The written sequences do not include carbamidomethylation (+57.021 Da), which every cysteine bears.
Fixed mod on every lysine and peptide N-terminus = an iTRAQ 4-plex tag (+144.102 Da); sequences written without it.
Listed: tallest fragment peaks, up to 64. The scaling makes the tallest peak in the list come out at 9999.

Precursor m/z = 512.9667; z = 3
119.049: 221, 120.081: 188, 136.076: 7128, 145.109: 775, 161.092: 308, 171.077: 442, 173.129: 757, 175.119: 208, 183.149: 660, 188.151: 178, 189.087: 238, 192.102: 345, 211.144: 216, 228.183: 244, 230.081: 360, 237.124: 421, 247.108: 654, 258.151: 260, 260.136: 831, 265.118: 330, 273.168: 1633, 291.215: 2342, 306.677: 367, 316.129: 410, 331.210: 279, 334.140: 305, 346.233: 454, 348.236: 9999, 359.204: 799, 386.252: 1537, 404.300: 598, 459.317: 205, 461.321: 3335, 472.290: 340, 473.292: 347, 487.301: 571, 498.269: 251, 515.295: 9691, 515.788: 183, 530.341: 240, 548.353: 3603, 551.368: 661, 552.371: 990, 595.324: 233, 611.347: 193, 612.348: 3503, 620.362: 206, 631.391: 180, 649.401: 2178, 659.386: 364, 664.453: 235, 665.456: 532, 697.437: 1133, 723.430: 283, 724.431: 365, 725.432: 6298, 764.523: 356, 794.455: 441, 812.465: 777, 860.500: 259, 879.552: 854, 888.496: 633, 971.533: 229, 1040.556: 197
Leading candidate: QLEPIYTSLGK - 0.99
PTMs: only the fixed ones | Molecular formula: C65[13C]6H117N15[15N]2O20 | Mass error: -1.3 ppm | Bonds covered: 10 of 10 | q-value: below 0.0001 | Protein: Protein disulfide-isomerase A4 (Pdia4, P08003)
Fragment annotation: imm. Y at 136.076 | tag ion at 145.109 | int(TS-CO) at 161.092 | int(TS-H2O) at 171.077 | int(PI-CO) at 183.149 | int(TS) at 189.087 | int(PI) at 211.144 | int(YT-CO) at 237.124 | int(YT-H2O) at 247.108 | int(YT) at 265.118 | b1 at 273.168 | y1 at 291.215 | y2-NH3 at 331.210 | y2 at 348.236 | b2 at 386.252 | y3 at 461.321 | a3 at 487.301 | b3-NH3 at 498.269 | b3 at 515.295 | y4-H2O at 530.341 | y4 at 548.353 | b4-NH3 at 595.324 | b4 at 612.348 | y5-H2O at 631.391 | y5 at 649.401 | a5 at 697.437 | b5 at 725.432 | y6-H2O at 794.455 | y6 at 812.465 | a6 at 860.500 | b6 at 888.496 | b7-H2O at 971.533

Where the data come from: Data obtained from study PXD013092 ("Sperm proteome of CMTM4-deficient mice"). Organism of origin: Mus musculus. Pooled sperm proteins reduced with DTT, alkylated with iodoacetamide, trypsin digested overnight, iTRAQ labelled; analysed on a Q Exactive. Sample details: material: sperm; itraq mix: Cmtm4 knockout and wild type. Digestion: trypsin. Measured on Q Exactive.